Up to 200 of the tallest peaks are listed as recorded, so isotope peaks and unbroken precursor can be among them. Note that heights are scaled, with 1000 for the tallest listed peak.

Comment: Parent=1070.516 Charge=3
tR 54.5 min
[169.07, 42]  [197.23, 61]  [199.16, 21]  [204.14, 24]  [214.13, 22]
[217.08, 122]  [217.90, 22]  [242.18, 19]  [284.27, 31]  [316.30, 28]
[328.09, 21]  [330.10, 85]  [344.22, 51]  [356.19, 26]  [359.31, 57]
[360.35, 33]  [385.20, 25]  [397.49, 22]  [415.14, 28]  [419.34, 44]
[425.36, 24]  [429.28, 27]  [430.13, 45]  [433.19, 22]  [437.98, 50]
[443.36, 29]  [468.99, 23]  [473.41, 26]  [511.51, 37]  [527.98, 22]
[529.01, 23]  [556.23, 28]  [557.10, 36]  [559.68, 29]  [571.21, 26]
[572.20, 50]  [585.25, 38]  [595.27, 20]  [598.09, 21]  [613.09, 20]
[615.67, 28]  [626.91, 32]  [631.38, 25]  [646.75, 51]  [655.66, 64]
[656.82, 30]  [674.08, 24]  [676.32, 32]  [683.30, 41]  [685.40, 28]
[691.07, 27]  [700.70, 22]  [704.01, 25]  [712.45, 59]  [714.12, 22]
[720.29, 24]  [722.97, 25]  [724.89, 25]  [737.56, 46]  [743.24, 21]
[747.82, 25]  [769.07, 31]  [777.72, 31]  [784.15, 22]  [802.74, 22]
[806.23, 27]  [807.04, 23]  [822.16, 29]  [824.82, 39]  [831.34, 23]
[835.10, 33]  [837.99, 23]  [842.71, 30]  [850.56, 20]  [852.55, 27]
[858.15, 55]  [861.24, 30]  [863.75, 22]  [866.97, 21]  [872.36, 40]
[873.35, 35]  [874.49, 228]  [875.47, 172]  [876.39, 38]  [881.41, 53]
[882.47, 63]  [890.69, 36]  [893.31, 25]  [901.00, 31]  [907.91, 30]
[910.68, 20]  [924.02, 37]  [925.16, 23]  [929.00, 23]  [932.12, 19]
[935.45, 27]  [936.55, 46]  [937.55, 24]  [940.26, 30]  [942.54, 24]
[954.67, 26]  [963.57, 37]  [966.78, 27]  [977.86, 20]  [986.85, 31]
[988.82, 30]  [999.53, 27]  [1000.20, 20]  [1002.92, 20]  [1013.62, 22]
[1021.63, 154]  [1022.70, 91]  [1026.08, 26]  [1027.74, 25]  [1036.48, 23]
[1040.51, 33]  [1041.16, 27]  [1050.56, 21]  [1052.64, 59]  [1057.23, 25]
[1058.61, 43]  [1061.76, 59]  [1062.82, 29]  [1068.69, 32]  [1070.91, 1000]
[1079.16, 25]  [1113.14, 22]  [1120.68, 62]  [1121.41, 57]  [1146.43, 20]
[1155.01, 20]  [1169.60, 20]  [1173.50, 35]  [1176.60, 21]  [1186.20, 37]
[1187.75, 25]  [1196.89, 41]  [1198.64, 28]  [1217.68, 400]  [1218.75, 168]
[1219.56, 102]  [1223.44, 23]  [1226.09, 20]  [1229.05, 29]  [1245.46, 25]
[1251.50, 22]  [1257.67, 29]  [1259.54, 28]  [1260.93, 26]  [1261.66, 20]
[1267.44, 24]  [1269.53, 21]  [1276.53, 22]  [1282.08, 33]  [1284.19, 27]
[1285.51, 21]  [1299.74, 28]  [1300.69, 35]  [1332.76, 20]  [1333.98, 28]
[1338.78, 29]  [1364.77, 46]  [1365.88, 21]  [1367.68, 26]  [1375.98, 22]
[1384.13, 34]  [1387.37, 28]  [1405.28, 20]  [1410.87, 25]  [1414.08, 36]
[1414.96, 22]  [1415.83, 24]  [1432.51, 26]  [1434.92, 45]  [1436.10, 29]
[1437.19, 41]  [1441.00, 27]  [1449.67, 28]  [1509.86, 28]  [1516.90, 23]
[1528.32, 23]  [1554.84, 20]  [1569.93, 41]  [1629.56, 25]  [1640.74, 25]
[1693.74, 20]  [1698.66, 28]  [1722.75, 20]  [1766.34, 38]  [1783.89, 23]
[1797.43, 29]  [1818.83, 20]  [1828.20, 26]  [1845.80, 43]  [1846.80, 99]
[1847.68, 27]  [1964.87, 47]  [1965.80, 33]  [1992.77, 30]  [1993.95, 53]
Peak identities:
217.08	b(2)+
330.10	b(3)+
437.98	y(8)++
443.36	b(4)+
511.51	y(9)++
676.32	y(6)+
872.36	b(8)+
874.49	y(8)+
1021.63	y(9)+
1022.70	y(9)+ M+1
1050.56	b(10)-H2O+
1120.68	y(10)+
1121.41	y(20)++
1217.68	y(11)+
1218.75	y(11)+ M+1
1364.77	y(12)+
1365.88	y(12)+ M+1
1384.13	y(25)++
1845.80	b(17)+
Best hit: SELISEGRPVETDSESEFPVFPTALTSER - 90%
Intensity explained: 21%
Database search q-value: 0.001
Taxon: Homo sapiens
Order not fixed by the main ion series: S1-E2, S5-R8, V10-E17, P22-T23, A24-R29

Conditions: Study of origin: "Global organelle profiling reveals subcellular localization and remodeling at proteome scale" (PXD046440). The study covers Homo sapiens and Human coronavirus OC43. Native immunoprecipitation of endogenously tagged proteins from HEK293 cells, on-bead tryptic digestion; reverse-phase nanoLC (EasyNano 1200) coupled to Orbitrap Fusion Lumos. The sample: strain: HEK293; material: cells. Proteolysis: trypsin. The fragmentation method was HCD, and the measurements were made on Orbitrap Fusion Lumos. Fragments were measured at unit resolution, so match them within 0.5 m/z.